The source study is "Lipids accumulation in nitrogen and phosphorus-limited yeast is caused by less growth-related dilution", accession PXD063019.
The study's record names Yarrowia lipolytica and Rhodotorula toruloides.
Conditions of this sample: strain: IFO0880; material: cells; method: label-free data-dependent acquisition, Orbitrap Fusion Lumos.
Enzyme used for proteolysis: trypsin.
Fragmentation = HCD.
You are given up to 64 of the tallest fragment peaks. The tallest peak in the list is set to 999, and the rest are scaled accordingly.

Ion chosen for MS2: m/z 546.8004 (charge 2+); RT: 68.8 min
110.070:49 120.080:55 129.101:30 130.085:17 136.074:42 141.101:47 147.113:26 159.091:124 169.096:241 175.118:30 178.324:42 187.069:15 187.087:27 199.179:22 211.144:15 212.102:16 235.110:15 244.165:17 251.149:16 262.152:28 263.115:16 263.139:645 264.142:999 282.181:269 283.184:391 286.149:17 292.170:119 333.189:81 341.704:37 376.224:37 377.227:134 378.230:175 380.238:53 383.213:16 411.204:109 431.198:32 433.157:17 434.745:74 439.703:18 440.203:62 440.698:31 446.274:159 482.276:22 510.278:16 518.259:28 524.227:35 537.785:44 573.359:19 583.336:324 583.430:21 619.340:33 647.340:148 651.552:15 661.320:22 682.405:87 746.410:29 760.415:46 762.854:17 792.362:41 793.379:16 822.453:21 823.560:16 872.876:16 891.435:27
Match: [Gln->pyro-Glu]-QIWVHLASR
ID confidence: 0.99
Modified residues: cyclisation to pyroglutamate on the N-terminus
Calculated mass: 1091.5876 Da
Share of listed intensity explained: 28%
Measured neutral mass: 1091.586 Da
Stretches of unproven order: Q1-I2
Peak annotations: 110.07: H immonium, 159.09: W immonium, 175.12: y1, 262.15: y2, 292.17: y5^2, 333.19: y3, 341.70: y6^2, 383.21: a3, 411.20: b3, 434.75: y7^2, 446.27: y4, 482.28: y8-H2O^2, 510.28: b4, 583.34: y5, 619.34: a5, 647.34: b5, 682.41: y6, 760.42: b6